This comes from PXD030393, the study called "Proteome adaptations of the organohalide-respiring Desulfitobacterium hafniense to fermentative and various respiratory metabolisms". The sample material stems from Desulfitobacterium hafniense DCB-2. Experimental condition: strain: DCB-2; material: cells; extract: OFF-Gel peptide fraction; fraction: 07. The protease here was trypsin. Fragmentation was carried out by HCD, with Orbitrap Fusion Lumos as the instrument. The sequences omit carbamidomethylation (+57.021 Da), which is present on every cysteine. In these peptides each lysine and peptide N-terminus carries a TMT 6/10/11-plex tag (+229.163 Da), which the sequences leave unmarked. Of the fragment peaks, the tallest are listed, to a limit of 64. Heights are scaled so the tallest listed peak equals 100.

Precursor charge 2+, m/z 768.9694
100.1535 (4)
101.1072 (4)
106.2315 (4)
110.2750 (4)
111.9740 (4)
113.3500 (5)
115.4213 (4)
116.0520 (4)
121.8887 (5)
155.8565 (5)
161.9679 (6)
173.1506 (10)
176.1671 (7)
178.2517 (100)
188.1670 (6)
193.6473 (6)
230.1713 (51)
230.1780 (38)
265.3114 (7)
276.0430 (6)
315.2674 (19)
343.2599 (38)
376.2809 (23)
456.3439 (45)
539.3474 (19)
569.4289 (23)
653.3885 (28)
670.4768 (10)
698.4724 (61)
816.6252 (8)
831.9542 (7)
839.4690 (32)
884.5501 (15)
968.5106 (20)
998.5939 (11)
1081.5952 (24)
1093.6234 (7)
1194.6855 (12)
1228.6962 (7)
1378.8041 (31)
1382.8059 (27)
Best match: LLLEWNYK
Estimated confidence: 99%
Close rivals: -
Intensity explained: 58%
From protein: Trigger factor domain protein (Dhaf_0732, B8FW10)
Protein positions: 293-300
Species: Desulfitobacterium hafniense
Measured neutral mass: 1535.924 Da
Peaks accounted for:
100.1535 (4) n/a
101.1072 (4) n/a
106.2315 (4) n/a
110.2750 (4) n/a
111.9740 (4) n/a
113.3500 (5) n/a
115.4213 (4) n/a
116.0520 (4) n/a
121.8887 (5) n/a
155.8565 (5) n/a
161.9679 (6) n/a
173.1506 (10) n/a
176.1671 (7) n/a
178.2517 (100) n/a
188.1670 (6) n/a
193.6473 (6) n/a
230.1713 (51) tag ion
230.1780 (38) n/a
265.3114 (7) n/a
276.0430 (6) n/a
315.2674 (19) a1
343.2599 (38) b1
376.2809 (23) y1
456.3439 (45) b2
539.3474 (19) y2
569.4289 (23) b3
653.3885 (28) y3
670.4768 (10) a4
698.4724 (61) b4
816.6252 (8) n/a
831.9542 (7) n/a
839.4690 (32) y4
884.5501 (15) b5
968.5106 (20) y5
998.5939 (11) b6
1081.5952 (24) y6
1093.6234 (7) n/a
1194.6855 (12) y7
1228.6962 (7) n/a
1378.8041 (31) n/a
1382.8059 (27) n/a